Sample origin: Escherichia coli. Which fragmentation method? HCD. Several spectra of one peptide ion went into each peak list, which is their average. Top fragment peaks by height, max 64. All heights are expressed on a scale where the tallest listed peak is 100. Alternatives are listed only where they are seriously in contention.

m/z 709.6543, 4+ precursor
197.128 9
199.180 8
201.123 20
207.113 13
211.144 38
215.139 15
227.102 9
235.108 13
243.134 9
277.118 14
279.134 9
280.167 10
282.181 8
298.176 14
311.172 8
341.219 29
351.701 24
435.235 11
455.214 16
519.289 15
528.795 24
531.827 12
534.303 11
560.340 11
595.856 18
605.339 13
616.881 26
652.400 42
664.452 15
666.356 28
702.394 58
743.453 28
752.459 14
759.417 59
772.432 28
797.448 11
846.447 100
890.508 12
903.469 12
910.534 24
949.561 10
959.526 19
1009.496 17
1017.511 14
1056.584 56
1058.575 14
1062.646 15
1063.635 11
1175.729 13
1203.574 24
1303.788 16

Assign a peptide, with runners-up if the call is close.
{"LPLALRPGMLIGALSFEPLSGPAVRPY": "99%"}

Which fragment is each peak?
201.123	internal-LS
207.113	internal-SF-CO
211.144	b2
227.102	internal-EP
235.108	internal-SF
277.118	internal-FE
279.134	y2
280.167	internal-PLS-H2O
282.181	internal-PLA
298.176	internal-PLS
351.701	y6 2+
435.235	y3
528.795	y10 2+
531.827	b10 2+
534.303	y4
605.339	y5
616.881	b12 2+
652.400	b13 2+
664.452	b6
702.394	y6
743.453	b15-H2O 2+
752.459	b15 2+
759.417	y7
846.447	y8
890.508	b17 2+
949.561	b9
959.526	y9
1056.584	y10
1062.646	b10
1063.635	b10 iso1
1175.729	b11
1303.788	b13

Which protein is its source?
dCTP deaminase (dcd, P28248), residues 145 to 171.

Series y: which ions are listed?
y2, y3, y4, y5, y6, y7, y8, y9 and y10.

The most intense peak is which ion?
At m/z 846.447 the ion is y8, which denotes the last 8 residues (SGPAVRPY), charge 1+.

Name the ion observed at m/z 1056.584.
The peak at m/z 1056.584 comes from y10, that is, the last 10 residues (PLSGPAVRPY), charge 1+.